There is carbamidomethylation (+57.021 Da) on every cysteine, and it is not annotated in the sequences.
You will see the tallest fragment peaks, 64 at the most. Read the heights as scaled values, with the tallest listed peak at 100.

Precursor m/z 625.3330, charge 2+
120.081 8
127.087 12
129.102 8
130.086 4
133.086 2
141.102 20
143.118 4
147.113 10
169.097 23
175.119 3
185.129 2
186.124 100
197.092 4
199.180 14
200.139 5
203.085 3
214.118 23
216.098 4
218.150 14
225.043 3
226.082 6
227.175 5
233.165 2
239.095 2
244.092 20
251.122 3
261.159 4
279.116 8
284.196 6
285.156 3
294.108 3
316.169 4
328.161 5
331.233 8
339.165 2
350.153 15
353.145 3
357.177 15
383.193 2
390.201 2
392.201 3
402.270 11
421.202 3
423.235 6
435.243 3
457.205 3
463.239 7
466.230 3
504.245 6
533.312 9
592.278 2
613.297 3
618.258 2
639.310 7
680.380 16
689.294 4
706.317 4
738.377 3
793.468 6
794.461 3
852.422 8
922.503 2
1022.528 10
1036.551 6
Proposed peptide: NVNEIFMAIAK
ID confidence: confident
Mods: none | Elemental formula: C56H92N14O16S | Precursor mass error: -1.8 ppm | Explained intensity: 68%
Peaks accounted for: 120.081 immonium F, 129.102 y1-H2O, 130.086 y1-NH3, 147.113 y1, 185.129 AI internal, 186.124 a2, 197.092 b2-NH3, 200.139 y2-H2O, 203.085 MA internal, 214.118 b2, 216.098 NE-CO internal, 218.150 y2, 226.082 NE-H2O internal, 233.165 IF-CO internal, 244.092 NE internal, 251.122 FM-CO internal, 261.159 IF internal, 279.116 FM internal, 316.169 MAI internal, 328.161 b3, 331.233 y3, 339.165 NEI-H2O internal, 350.153 FMA internal, 357.177 NEI internal, 390.201 EIF internal, 392.201 IFM internal, 402.270 y4, 457.205 b4, 463.239 IFMA internal, 504.245 NEIF internal, 533.312 y5, 680.380 y6, 793.468 y7, 922.503 y8, 1036.551 y9

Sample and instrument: Sample from Homo sapiens. Fragmentation was done with HCD.